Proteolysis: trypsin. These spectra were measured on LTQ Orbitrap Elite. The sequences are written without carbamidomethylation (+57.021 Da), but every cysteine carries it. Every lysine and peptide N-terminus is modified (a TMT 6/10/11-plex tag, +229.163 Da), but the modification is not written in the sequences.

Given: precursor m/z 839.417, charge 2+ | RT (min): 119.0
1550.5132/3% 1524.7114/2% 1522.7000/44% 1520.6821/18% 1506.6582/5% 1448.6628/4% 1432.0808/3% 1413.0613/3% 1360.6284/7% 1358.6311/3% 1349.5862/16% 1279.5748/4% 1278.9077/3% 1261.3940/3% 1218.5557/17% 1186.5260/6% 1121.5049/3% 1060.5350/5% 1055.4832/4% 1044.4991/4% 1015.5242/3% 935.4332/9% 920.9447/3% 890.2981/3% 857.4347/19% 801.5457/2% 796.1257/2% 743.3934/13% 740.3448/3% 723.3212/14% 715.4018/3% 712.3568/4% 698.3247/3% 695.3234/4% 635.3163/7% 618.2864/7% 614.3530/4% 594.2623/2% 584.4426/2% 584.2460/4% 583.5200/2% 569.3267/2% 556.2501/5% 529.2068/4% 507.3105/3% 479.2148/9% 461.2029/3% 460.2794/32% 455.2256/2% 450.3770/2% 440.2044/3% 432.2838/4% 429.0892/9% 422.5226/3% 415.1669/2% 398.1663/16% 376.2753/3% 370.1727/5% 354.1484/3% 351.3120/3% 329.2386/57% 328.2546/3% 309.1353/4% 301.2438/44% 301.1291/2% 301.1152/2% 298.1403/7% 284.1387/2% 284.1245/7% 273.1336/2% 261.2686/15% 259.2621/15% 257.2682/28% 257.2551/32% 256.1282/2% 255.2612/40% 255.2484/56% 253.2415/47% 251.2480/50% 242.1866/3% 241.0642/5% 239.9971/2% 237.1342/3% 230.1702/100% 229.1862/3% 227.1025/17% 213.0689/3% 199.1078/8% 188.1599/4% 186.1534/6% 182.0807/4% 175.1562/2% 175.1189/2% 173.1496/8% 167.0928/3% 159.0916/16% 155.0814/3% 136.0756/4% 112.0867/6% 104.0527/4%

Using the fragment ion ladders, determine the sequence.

Precursor: m/z 839.417; charge: 2+; neutral mass: 1676.819 Da.

y series, reading in from the C-terminus, initial value water plus a proton (19.018):
y1 182.0807: +163.0629 = Y
y? 479.2148: +297.1341 = a gap (residues unknown)
y? 635.3163: +156.1015 = R
y? 935.4332: +300.1169 = possibly H + Y, or N + W
y? 1121.5049: +186.0717 = possibly W, or A + D, or E + G
y? 1218.5557: +97.0508 = P
y? 1349.5862: +131.0305 = M
Gap from the last y ion to MH+: 328.24 = V with the terminal +229.16

b series | from N-terminus | start H+ (1.007):
b1 329.2386: +328.2313 = V with the terminal +229.16
b2 460.2794: +131.0408 = M
b4 614.3530: +154.0736 = possibly G + P
b5 743.3934: +129.0404 = E
b6 857.4347: +114.0413 = N

Between the cleavages of b 614.3530 and y 1121.5049, by the precursor mass: 57.02 = G
Between the cleavages of b 857.4347 and y 635.3163, by the precursor mass: 186.08 = W

From these steps alone: VMPGENWR{297.1341}Y.

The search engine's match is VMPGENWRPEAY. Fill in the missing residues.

297.1341: PEA, 297.132 by calculation
Peptide mass: 1676.818 Da (calculated).

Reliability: 99%
Fragment ions:
imm M	104.0527
imm R-NH3	112.0867
imm Y	136.0756
imm W	159.0916
y1+	182.0807
cleaved tag	230.1702
int PGE	284.1245
int PEA	298.1403
int GEN	301.1152
a1+	301.2438
b1+	329.2386
int PGEN	398.1663
int MPGE	415.1669
a2+	432.2838
b2+	460.2794
y4-H2O+	461.2029
y4+	479.2148
int PGENW	584.2460
b4+	614.3530
y5-NH3+	618.2864
y5+	635.3163
a5+	715.4018
int PGENWR	740.3448
b5+	743.3934
b6+	857.4347
y7+	935.4332
y9+	1121.5049
y10+	1218.5557
y11+	1349.5862